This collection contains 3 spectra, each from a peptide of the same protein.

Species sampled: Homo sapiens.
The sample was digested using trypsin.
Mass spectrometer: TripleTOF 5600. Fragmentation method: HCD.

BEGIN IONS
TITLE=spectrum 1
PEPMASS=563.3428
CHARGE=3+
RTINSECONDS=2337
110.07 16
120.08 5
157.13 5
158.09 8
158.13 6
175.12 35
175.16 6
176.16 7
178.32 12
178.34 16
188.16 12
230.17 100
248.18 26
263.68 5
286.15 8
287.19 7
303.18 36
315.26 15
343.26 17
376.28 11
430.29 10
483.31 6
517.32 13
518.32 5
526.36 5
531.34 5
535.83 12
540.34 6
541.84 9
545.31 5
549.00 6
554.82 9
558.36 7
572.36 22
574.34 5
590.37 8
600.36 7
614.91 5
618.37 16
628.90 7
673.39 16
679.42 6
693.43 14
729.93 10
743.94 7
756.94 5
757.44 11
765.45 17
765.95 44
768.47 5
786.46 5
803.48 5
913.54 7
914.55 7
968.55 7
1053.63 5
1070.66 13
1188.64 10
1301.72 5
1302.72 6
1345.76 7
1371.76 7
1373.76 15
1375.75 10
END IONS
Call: [+229.1629]-ISSTPAK[+229.1629]LEQR (almost certain)
Marked peaks: {"230.17": "cleaved tag", "303.18": "y2", "175.12": "y1", "572.36": "b7^2", "343.26": "b1", "618.37": "b4", "673.39": "y10^2", "315.26": "a1", "693.43": "b9^2", "517.32": "b3", "1070.66": "y7", "535.83": "y7^2", "430.29": "b2", "286.15": "y2-NH3", "590.37": "a4", "158.09": "y1-NH3", "1345.76": "y10", "600.36": "b4-H2O", "628.90": "b8^2", "1053.63": "y7-NH3", "545.31": "y4", "526.36": "int. PAK[+229.1629]", "786.46": "b6"}

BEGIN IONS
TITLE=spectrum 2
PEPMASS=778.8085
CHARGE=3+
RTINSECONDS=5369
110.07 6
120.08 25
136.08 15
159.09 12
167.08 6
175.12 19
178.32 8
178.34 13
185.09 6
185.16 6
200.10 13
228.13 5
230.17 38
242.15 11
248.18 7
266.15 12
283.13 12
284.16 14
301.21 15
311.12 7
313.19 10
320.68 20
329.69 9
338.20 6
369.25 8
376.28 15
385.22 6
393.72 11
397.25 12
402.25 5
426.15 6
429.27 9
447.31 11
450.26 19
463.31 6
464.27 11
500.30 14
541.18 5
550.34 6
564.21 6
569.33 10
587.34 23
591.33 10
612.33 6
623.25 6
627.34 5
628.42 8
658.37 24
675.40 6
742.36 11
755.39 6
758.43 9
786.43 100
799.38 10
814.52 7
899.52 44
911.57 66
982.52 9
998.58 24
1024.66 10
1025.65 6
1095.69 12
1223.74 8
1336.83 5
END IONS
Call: [+229.1629]-AQASAQLVIQALPSVLINIR (almost certain)
Marked peaks: {"786.43": "b6", "911.57": "y8", "899.52": "b7", "230.17": "cleaved tag", "658.37": "b5", "998.58": "b8", "587.34": "b4", "175.12": "y1", "301.21": "b1", "284.16": "int. PSV", "500.30": "b3", "200.10": "int. QA", "397.25": "int. LPSV", "1095.69": "y10", "266.15": "int. PSV-H2O", "242.15": "int. QL", "313.19": "int. AQL", "569.33": "b4-H2O", "1024.66": "y9", "429.27": "b2", "758.43": "a6", "1223.74": "y11", "628.42": "y5", "814.52": "y7", "185.09": "int. PS", "167.08": "int. PS-H2O", "385.22": "y3-NH3", "1336.83": "y12", "228.13": "int. IN", "402.25": "y3"}

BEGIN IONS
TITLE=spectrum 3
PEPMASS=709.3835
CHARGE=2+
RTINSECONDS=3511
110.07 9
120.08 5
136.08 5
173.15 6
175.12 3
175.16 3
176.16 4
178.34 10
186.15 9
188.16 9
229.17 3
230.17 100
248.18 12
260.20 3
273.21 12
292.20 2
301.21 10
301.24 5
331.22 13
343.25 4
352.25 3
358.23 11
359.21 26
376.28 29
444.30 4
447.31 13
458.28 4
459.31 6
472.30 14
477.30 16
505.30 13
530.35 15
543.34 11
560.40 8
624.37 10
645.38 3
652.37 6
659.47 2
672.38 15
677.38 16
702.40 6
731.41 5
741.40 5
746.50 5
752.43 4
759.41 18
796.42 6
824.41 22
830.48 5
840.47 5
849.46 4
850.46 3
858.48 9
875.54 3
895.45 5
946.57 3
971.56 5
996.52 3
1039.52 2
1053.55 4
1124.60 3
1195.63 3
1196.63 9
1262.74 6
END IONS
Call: [+229.1629]-AGFFGDAM[+15.9949]K[+229.1629] (almost certain)
Marked peaks: {"230.17": "cleaved tag", "376.28": "y1", "824.41": "b6", "677.38": "parent-CH4SO^2", "477.30": "a3", "530.35": "y3-CH4SO", "505.30": "b3", "273.21": "a1", "358.23": "b2", "624.37": "a4", "301.21": "b1", "459.31": "y2-CH4SO", "796.42": "a6", "702.40": "y5-CH4SO", "652.37": "b4", "895.45": "b7", "120.08": "imm(F)", "849.46": "y6-CH4SO", "1053.55": "y8-CH4SO", "645.38": "y4-CH4SO"}
Probable second peptide in the scan: [+229.1629]-ELAESVIAK[+229.1629]/2 at m/z 709.44, with y2 447.31, b2 472.30, b3 543.34, y3 560.40, y4 659.47, b4 672.38, y5 746.50, b5 759.41, b6 858.48, y6 875.54, y7 946.57, b7 971.56

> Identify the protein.
Basement membrane-specific heparan sulfate proteoglycan core protein (HSPG2, P98160).